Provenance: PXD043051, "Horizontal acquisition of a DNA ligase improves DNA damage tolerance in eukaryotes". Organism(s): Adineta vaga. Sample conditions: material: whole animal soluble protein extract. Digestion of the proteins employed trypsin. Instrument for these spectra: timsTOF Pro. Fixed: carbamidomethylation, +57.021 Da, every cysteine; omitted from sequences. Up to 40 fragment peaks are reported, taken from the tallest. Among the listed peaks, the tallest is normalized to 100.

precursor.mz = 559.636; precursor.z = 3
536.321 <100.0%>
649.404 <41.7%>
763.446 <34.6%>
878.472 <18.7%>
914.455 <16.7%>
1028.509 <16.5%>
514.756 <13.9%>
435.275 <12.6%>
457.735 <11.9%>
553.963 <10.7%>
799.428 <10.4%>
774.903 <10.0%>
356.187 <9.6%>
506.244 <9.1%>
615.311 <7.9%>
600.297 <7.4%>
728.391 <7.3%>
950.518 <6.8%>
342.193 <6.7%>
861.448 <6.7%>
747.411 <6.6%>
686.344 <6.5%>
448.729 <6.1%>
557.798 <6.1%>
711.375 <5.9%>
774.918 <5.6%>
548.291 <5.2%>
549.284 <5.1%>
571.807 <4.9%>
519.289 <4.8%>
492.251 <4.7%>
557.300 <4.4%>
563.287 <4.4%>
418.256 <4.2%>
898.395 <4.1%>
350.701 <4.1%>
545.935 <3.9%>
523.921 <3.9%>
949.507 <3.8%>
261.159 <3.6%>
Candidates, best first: {"KDGKGELADNITFIR": "confident, 99%"}
Modified residues: none
Chemical formula: C73H121N21O24
Explained intensity: 81%
Backbone bonds with an ion: 8 of 14
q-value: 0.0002
Matched peaks: 261.159 is int. FI; 356.187 is b7-NH3++; 435.275 is y3; 448.729 is b9-H2O++; 457.735 is b9++; 506.244 is b10-NH3++; 514.756 is b10++; 519.289 is y4-NH3; 536.321 is y4; 553.963 is precursor-NH3+++; 615.311 is b6; 649.404 is y5; 686.344 is b13-H2O++; 711.375 is b7-NH3; 728.391 is b7; 763.446 is y6; 774.903 is y14++; 799.428 is b8; 861.448 is y7-NH3; 878.472 is y7; 914.455 is b9; 949.507 is y8; 1028.509 is b10